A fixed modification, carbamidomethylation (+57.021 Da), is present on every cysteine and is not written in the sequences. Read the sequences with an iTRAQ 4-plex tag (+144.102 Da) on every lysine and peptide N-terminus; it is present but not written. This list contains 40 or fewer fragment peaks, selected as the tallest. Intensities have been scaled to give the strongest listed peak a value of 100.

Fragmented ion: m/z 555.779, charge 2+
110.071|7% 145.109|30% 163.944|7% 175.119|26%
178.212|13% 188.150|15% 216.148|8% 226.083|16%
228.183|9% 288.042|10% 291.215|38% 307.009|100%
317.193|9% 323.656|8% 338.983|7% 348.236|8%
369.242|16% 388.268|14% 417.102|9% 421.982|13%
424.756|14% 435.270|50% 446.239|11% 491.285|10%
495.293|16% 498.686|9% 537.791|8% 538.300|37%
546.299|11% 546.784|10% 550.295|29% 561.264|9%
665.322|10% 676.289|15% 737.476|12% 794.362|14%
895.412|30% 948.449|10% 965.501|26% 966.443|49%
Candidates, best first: {"ATEDDSGK": "very strong, 99%"}
Modifications: only the fixed ones; Formula: C39[13C]6H75N11[15N]2O19; Intensity explained: 37%; Observed mass: 1109.543 Da
Peaks accounted for:
110.071|7%[?] 145.109|30%[cleaved tag] 163.944|7%[?] 175.119|26%[?]
178.212|13%[?] 188.150|15%[a1] 216.148|8%[b1] 226.083|16%[?]
228.183|9%[?] 288.042|10%[?] 291.215|38%[y1] 307.009|100%[?]
317.193|9%[b2] 323.656|8%[?] 338.983|7%[?] 348.236|8%[y2]
369.242|16%[?] 388.268|14%[?] 417.102|9%[?] 421.982|13%[?]
424.756|14%[?] 435.270|50%[y3] 446.239|11%[b3] 491.285|10%[?]
495.293|16%[?] 498.686|9%[?] 537.791|8%[?] 538.300|37%[?]
546.299|11%[?] 546.784|10%[?] 550.295|29%[y4] 561.264|9%[b4]
665.322|10%[y5] 676.289|15%[b5] 737.476|12%[?] 794.362|14%[y6]
895.412|30%[y7] 948.449|10%[?] 965.501|26%[?] 966.443|49%[?]

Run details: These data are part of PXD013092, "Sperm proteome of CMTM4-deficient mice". Source species: Mus musculus. Sample details: material: sperm; itraq mix: Cmtm4 knockout and wild type. The proteins underwent trypsin digestion. Instrument: Q Exactive.